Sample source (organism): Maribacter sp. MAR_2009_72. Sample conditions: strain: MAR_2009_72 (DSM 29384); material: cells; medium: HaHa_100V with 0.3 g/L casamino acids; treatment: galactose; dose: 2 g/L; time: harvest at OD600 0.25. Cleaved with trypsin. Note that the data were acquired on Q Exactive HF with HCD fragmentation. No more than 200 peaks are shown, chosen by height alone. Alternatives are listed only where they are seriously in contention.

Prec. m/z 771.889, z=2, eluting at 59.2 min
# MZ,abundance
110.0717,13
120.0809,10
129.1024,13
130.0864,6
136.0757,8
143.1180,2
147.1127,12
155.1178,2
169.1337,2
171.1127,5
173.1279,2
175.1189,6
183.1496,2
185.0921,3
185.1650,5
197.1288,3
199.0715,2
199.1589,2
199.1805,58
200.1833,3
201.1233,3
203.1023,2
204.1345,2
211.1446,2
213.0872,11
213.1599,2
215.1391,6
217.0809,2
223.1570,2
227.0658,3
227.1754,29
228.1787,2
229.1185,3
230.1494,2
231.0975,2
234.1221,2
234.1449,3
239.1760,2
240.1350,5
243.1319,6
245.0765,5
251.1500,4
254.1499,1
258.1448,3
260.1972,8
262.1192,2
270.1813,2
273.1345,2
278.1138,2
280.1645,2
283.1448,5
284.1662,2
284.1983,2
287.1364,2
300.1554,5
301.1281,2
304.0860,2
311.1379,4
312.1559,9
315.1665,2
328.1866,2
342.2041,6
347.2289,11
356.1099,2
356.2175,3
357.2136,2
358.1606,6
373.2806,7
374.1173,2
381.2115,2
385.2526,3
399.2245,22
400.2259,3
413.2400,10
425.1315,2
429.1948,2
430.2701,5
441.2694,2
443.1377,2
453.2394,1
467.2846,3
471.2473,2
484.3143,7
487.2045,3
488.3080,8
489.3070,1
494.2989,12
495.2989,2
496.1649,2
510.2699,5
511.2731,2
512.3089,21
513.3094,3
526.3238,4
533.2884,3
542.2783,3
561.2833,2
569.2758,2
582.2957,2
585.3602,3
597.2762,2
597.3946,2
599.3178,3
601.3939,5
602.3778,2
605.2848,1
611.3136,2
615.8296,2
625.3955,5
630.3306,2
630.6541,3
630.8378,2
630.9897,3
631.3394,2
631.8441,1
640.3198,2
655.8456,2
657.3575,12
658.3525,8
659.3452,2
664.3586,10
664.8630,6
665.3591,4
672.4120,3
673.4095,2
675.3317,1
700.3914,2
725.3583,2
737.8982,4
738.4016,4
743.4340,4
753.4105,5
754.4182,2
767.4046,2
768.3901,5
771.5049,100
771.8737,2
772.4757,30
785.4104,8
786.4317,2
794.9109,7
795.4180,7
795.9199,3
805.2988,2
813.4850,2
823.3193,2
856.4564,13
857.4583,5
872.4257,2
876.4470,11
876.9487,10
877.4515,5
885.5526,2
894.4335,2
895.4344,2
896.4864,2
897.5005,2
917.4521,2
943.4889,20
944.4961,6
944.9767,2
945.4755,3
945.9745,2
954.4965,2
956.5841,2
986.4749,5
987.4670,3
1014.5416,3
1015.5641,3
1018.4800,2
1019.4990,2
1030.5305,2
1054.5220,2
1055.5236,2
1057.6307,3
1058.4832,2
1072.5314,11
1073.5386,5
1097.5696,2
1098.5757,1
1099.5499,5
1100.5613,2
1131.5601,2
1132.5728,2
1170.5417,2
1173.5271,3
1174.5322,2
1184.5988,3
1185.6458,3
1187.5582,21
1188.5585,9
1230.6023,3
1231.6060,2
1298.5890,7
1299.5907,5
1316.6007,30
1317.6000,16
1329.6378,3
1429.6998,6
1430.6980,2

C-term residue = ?
K, that is, lysine.

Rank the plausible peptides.
ILEDESAQYFSLK - 99%

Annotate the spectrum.
- 120.08: F immonium
- 129.10: y1-H2O
- 130.09: y1-NH3
- 136.08: Y immonium
- 147.11: y1
- 173.13: internal SL-CO
- 199.07: internal ES-H2O
- 199.18: a2
- 200.18: a2 iso1
- 201.12: internal SL
- 215.14: internal LE-CO
- 217.08: internal ES
- 227.07: internal ED-H2O
- 227.18: b2
- 228.18: b2 iso1
- 243.13: internal LE
- 245.08: internal ED
- 260.20: y2
- 283.14: internal YF-CO
- 287.14: internal SAQ
- 311.14: internal YF
- 347.23: y3
- 356.11: internal EDE-H2O
- 356.22: b3
- 358.16: internal LED
- 374.12: internal EDE
- 453.24: b4-H2O
- 471.25: b4
- 487.20: internal LEDE
- 494.30: y4
- 495.30: y4 iso1
- 657.36: y5
- 767.40: y6-H2O
- 768.39: y6-NH3
- 856.46: y7
- 857.46: y7 iso1
- 943.49: y8
- 944.50: y8 iso1
- 1054.52: y9-H2O
- 1055.52: y9-H2O iso1
- 1072.53: y9
- 1073.54: y9 iso1
- 1170.54: y10-NH3
- 1187.56: y10
- 1188.56: y10 iso1
- 1298.59: y11-H2O
- 1299.59: y11-H2O iso1
- 1316.60: y11
- 1317.60: y11 iso1

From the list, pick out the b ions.
b2, b3 and b4.

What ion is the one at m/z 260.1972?
m/z 260.1972 is labelled y2, which refers to the last 2 residues (LK), charge 1+.

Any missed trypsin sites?
No.